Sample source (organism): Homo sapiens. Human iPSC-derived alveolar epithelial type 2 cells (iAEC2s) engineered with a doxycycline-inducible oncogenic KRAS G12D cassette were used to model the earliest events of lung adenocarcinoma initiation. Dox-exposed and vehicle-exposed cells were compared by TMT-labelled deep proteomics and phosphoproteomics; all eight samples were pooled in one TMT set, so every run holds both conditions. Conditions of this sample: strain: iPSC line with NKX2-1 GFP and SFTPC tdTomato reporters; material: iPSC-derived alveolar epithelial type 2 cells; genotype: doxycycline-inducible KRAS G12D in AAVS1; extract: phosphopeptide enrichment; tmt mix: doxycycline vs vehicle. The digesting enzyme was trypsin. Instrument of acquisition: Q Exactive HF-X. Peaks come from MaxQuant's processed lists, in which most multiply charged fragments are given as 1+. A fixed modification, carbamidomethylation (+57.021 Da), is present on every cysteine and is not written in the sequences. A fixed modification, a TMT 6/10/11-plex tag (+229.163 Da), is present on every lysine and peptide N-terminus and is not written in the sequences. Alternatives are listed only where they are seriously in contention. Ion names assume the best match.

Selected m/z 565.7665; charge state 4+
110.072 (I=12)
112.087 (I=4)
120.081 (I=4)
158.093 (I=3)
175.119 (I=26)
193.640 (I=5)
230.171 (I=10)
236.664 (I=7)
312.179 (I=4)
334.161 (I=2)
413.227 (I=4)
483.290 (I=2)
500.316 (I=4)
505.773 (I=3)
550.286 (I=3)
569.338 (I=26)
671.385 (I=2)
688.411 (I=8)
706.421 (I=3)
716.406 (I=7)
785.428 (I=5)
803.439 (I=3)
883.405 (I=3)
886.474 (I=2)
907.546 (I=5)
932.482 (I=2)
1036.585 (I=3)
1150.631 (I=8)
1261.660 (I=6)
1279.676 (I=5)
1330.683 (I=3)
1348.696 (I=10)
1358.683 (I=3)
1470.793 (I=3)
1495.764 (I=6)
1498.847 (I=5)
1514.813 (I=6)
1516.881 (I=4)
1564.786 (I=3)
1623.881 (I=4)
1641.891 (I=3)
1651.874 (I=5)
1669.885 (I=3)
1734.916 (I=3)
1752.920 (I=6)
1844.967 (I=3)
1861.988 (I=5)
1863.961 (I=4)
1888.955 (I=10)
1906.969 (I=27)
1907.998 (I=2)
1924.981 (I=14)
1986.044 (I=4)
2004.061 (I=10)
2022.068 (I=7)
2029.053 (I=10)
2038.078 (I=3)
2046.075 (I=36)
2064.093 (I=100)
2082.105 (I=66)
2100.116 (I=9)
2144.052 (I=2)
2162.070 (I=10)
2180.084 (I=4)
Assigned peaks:
- y1, 175.119
- y2, 312.179
- y3, 413.227
- y4, 550.286
- y5, 907.546
- y6, 1036.585
- y7, 1150.631
- y8, 1279.676
- b1++, 193.640
- b2, 500.316
- b3++, 334.161
- y1-NH3, 158.093
- y8-H2O, 1261.660
- y9-H3PO4, 1348.696
- y10-H3PO4, 1495.764
- b2-NH3, 483.290
- b3-H3PO4, 569.338
- b4-H3PO4, 716.406
- b5-H3PO4, 883.405
- Imm-H, 110.072
- Imm-R-NH3, 112.087
- Imm-F, 120.081
- cleaved tag, 230.171
Proposed peptides:
1. RNS[Phospho]FS[Phospho]ENEKHTHR (99%)
Modified residues: phosphorylation on S3 and phosphorylation on S5; Elemental formula: C83[13C]8H146N28[15N]2O33P2; Calculated monoisotopic mass: 2259.0353 Da; Precursor mass error: +0.7 ppm; Matched intensity: 29%; Bond coverage: 11 of 12; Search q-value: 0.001; Protein: Pre-mRNA-splicing factor CWC22 homolog (CWC22, Q9HCG8); Location: 827-839; Protein's organism: Homo sapiens; Residues whose order the peaks leave open: F4-S5